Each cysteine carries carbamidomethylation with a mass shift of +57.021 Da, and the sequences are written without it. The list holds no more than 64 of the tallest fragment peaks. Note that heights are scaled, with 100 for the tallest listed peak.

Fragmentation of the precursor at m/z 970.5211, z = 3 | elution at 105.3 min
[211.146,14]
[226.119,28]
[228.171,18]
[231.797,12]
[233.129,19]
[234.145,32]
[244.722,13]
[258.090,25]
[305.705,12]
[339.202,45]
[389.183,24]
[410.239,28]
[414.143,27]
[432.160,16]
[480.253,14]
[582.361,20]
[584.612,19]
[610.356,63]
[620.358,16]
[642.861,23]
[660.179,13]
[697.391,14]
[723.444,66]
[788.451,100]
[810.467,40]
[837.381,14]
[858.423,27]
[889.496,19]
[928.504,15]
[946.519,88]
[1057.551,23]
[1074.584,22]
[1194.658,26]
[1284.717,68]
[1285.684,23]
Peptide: PGALAK[+72.0211]ISPLSSPCSSPLQGTPASSLVSK - fairly confident, 90%
Formula: C126H213N33O43S
Share of listed intensity explained: 75%
Backbone bonds with an ion: 14 of 28
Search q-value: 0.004
Annotated peaks:
m/z 226.119: b3
m/z 234.145: y2
m/z 258.090: int. PC
m/z 339.202: b4
m/z 410.239: b5
m/z 582.361: a6
m/z 610.356: b6
m/z 620.358: y6
m/z 642.861: y13^2
m/z 723.444: b7
m/z 788.451: y8
m/z 810.467: b8
m/z 858.423: y17^2
m/z 889.496: y9
m/z 928.504: y10-H2O
m/z 946.519: y10
m/z 1057.551: y11-NH3
m/z 1074.584: y11
m/z 1194.658: b12
m/z 1284.717: y13

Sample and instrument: The sample was prepared from Homo sapiens. Sample details: strain: HepG2; material: cells; health: hepatoblastoma; genotype: SIRT1 knockout; extract: lysine lactylation peptide enrichment (pan anti-Kla). Digestion protease: trypsin. The mass spectrometer used was Q Exactive HF, with HCD as the fragmentation method.